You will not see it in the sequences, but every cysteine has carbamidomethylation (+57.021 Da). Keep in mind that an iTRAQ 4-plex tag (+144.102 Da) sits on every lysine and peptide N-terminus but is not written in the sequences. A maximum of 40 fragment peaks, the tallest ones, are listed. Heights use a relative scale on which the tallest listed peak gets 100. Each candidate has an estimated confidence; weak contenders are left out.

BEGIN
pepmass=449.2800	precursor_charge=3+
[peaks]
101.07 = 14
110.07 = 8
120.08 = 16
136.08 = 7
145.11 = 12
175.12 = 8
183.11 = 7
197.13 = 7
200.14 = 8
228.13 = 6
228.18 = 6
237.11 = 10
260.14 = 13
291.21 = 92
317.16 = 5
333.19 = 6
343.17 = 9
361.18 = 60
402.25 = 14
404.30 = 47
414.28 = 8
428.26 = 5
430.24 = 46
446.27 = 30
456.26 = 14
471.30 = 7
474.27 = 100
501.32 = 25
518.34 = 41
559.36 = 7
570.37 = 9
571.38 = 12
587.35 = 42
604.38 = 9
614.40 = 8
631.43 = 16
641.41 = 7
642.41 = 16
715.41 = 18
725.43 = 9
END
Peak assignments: y1 +K at 291.21, y2 +L at 404.30, y3 +N at 518.34, y4 +L at 631.43, b1 +D at 260.14, b2 +T at 361.18, b3 +I at 474.27, b4 +L at 587.35, b5 +Q at 715.41, y3-NH3 at 501.32, y4-NH3 at 614.40, b2-H2O at 343.17, b3-H2O at 456.26, a2 at 333.19, a3 at 446.27, a4 at 559.36, int. LN-CO at 200.14, int. LN at 228.13, imm. Q at 101.07, intact tag at 145.11
Peptide candidates:
1. DTILQLNLK (confidence 99%)
Chemical formula: C55[13C]6H108N14[15N]2O17
Precursor error: -2.9 ppm
Bonds covered: 8 of 8
Order not shown by the fragments: none

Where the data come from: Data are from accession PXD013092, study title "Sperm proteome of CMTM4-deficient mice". The sample originates from Mus musculus. The sample: material: sperm; itraq mix: Cmtm4 knockout and wild type. The proteins underwent trypsin digestion. Spectra were acquired on Q Exactive.